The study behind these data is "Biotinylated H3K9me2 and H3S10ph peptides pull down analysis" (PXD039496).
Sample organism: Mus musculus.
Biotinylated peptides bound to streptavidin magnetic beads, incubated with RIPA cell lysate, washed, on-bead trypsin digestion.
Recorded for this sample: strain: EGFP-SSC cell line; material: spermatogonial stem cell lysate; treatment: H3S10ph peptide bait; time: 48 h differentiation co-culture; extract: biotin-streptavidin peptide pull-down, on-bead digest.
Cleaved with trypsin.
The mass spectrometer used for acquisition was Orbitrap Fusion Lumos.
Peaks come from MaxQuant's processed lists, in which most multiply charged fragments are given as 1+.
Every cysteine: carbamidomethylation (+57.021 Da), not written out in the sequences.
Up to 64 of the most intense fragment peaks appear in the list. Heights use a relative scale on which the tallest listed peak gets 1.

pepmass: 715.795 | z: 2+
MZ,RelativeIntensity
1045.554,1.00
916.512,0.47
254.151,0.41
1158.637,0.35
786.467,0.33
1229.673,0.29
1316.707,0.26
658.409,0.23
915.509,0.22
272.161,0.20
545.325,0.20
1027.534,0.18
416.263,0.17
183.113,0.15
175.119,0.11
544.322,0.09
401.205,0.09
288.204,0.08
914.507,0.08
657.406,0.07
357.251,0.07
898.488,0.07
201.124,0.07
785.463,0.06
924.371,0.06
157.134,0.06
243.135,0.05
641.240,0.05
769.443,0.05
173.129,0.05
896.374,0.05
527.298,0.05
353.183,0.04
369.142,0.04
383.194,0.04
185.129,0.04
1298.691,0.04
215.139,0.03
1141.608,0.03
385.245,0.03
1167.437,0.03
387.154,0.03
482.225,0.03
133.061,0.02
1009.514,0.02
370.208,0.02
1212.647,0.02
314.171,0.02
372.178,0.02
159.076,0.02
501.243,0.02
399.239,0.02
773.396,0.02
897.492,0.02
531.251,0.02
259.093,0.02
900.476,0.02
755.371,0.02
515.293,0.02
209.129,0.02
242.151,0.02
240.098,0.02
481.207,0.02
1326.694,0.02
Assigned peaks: 133.061 (y1 +N), 481.207 (b4), 641.240 (b5 +C), 924.371 (b7 +PW), 1167.437 (b9-H2O), 896.374 (a7)
Proposed peptide: DDLHCPWCTLN
Reliability: 55%
Other contenders: nothing close